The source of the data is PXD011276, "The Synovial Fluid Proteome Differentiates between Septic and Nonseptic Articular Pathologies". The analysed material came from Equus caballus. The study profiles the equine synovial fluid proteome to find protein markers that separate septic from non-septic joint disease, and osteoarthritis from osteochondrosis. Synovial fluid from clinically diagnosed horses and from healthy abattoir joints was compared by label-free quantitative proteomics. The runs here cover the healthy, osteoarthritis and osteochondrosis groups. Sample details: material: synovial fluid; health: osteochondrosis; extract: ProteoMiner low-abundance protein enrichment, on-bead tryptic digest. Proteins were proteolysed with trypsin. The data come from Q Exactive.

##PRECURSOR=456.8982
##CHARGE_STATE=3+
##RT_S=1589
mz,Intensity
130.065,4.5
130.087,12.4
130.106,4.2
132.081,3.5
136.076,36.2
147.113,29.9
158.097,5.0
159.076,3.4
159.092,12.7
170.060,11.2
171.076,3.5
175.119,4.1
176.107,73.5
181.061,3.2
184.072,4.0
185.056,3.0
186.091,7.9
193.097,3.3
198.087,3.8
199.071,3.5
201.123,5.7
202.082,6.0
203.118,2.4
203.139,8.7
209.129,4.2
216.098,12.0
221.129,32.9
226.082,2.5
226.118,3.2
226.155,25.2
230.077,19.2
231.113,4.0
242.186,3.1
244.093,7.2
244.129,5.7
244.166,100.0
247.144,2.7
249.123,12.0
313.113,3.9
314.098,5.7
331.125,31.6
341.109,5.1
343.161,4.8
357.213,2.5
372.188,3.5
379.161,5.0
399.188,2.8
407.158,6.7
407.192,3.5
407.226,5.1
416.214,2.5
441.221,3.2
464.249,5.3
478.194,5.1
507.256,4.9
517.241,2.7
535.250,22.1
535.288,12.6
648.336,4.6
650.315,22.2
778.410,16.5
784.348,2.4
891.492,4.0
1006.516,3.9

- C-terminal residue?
  Lysine (K)

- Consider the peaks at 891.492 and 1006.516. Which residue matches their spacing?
  The interval measures 115.024 and matches aspartate (D), residue mass 115.027.

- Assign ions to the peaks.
  y(1)-17 at 130.087, immonium Y at 136.076, y(1) at 147.113, internal TN-18 at 198.087, internal ND-28 at 202.082, internal TN at 216.098, a(2) at 221.129, y(2)-18 at 226.155, internal ND at 230.077, b(2)-18 at 231.113, internal IK at 242.186, internal DAG at 244.093, internal KD at 244.129, y(2) at 244.166, b(2) at 249.123, internal TND-18 at 313.113, internal TND at 331.125, internal NDI at 343.161, internal DIK at 357.213, internal KDAG at 372.188, internal DAGY at 407.158, y(3) at 407.226, y(4) at 464.249, b(4) at 478.194, y(5) at 535.288, y(6) at 650.315, y(7) at 778.410, y(8) at 891.492, y(9) at 1006.516

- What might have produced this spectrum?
  FTNDIKDAGYPK
Certainty: 99%

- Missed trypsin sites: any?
  1 altogether: after K6.

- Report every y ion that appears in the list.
  y1, y2, y3, y4, y5, y6, y7, y8 and y9.

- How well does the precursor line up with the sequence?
  Theoretical m/z 456.8980; mass error +0.5 ppm.

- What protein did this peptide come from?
  SMB domain-containing protein (F6VTD3), residues 185 to 196.